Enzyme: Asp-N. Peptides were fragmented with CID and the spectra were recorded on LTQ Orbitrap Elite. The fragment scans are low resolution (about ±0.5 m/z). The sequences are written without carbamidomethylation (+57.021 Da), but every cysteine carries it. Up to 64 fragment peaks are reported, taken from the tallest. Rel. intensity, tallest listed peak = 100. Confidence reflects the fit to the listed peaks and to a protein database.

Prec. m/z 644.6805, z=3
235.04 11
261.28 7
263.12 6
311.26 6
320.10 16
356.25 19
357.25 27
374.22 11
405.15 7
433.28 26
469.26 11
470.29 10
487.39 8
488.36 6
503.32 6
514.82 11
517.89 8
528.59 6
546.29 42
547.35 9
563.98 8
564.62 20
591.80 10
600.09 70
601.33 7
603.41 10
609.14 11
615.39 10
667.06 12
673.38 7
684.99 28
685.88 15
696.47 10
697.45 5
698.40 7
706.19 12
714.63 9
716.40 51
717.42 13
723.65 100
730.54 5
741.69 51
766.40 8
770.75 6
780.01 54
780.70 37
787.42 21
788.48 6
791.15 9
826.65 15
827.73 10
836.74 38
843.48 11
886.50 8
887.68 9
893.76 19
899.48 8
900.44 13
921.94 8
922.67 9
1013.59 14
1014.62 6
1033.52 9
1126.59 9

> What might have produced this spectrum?
DFGLIGLAVM(ox)GQNLILNGA
Probability: 99%

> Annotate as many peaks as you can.
a2 = 235.04; y3 = 261.28; b2 = 263.12; b3 = 320.10; y4-18 = 356.25; y4 = 374.22; a4 = 405.15; b4 = 433.28; y5-18 = 469.26; y5 = 487.39; b5 = 546.29; b5 isotope = 547.35; b6 = 603.41; b13^2 = 667.06; y7-18 = 696.47; b7-18 = 698.40; b7 = 716.40; b7 isotope = 717.42; b14^2 = 723.65; b15^2 = 780.01; b8 = 787.42; b8 isotope = 788.48; b16^2 = 836.74; b9 = 886.50; b17^2 = 893.76; y9 = 899.48; b18^2 = 921.94; b10 = 1033.52

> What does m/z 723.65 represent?
At m/z 723.65 the ion is b14^2, which denotes the first 14 residues (DFGLIGLAVMGQNL), charge 2+.

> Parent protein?
6-phosphogluconate dehydrogenase, decarboxylating (SPBC660.16, P78812), residues 8 to 26.